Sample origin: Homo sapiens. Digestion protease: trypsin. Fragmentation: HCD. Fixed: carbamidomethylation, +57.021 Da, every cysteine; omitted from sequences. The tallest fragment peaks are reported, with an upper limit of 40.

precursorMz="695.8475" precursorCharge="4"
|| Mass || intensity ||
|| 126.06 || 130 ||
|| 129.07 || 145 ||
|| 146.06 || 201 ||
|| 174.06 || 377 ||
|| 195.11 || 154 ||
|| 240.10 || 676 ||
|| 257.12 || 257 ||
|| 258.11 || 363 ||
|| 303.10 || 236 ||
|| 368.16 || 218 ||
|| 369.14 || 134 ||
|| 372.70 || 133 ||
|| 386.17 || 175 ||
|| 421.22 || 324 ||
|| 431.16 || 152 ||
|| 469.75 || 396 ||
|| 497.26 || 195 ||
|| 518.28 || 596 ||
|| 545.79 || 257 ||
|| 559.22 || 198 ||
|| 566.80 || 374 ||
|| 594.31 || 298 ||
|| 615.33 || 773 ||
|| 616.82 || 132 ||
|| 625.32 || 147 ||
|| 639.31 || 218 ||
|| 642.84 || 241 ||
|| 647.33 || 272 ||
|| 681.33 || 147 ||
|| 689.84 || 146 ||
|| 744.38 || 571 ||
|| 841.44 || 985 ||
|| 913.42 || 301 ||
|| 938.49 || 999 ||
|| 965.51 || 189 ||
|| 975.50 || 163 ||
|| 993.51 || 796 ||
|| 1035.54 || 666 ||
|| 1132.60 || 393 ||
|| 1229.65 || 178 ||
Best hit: [Acetyl]-MEQQPTRPPQTSQPPPPPPPMPFR [confident]
Modified residues: acetylation on the N-terminus | Elemental formula: C124H190N34O35S2 | Explained intensity: 77% | Species: Homo sapiens | Measured neutral mass: 2779.361 Da | Residues the ladder does not order: P5-R7, P8-Q13, P20-R24
Labelled peaks: 146.06 a_1 | 174.06 b_1 | 195.11 int PP | 240.10 int EQ-H2O | 257.12 int QQ | 258.11 int EQ | 303.10 b_2 | 368.16 int EQQ-H2O | 372.70 y_6++ | 386.17 int EQQ | 421.22 y_7++ | 431.16 b_3 | 469.75 y_8++ | 518.28 y_9++ | 559.22 b_4 | 566.80 y_10++ | 615.33 y_11++ | 639.31 int PPQTSQ | 647.33 y_5 | 744.38 y_6 | 841.44 y_7 | 913.42 b_7 | 938.49 y_8 | 1035.54 y_9 | 1132.60 y_10 | 1229.65 y_11